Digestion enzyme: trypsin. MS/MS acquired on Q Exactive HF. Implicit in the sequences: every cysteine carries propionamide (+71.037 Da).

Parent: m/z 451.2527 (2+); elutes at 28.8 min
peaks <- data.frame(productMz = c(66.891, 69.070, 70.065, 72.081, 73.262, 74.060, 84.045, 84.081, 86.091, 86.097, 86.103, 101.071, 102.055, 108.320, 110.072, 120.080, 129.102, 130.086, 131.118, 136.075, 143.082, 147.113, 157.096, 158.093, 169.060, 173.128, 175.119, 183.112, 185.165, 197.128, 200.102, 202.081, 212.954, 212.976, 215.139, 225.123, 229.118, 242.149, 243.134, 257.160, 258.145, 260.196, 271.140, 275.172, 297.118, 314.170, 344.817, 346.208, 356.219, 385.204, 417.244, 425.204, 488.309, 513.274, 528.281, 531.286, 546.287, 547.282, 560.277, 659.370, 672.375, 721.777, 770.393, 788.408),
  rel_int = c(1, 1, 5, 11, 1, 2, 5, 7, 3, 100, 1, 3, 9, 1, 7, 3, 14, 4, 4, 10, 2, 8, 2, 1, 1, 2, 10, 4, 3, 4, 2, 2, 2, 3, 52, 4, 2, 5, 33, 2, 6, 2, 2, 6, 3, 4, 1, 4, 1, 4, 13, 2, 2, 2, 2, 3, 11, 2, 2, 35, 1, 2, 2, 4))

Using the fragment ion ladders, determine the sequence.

A precursor at m/z 451.2527 with charge 2+ means a neutral mass of 900.491 Da.

Series: y; read from: C-terminus; start: water plus a proton (19.018):
y1 147.113: +128.095 = K
y2 275.172: +128.059 = Q
y3 346.208: +71.036 = A
y4 417.244: +71.036 = A
y5 546.287: +129.043 = E
y6 659.370: +113.083 = L/I
y7 788.408: +129.038 = E
Last y ion to MH+: 113.09 = L/I

The b series is read from the N-terminus and starts from a proton (1.007):
b2 243.134: +242.127 = a gap that may be E + L/I, or K + N (this step gives no order)
b3 356.219: +113.085 = L/I

Matched to LELEAAQK, 900.492 Da calc. The ladders do not distinguish L from I.

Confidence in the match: firm, 99%
Peak labels:
84.045: Imm-E-H2O
84.081: Imm-K-NH3
86.097: Imm-L/I
101.071: Imm-Q
102.055: Imm-E
129.102: y1-H2O
130.086: y1-NH3
143.082: int(AA)
147.113: y1
200.102: int(AQ)
215.139: a2
225.123: b2-H2O
243.134: b2
257.160: y2-H2O
258.145: y2-NH3
271.140: int(AAQ)
275.172: y2
314.170: int(LEA)
346.208: y3
356.219: b3
417.244: y4
528.281: y5-H2O
546.287: y5
659.370: y6
770.393: y7-H2O
788.408: y7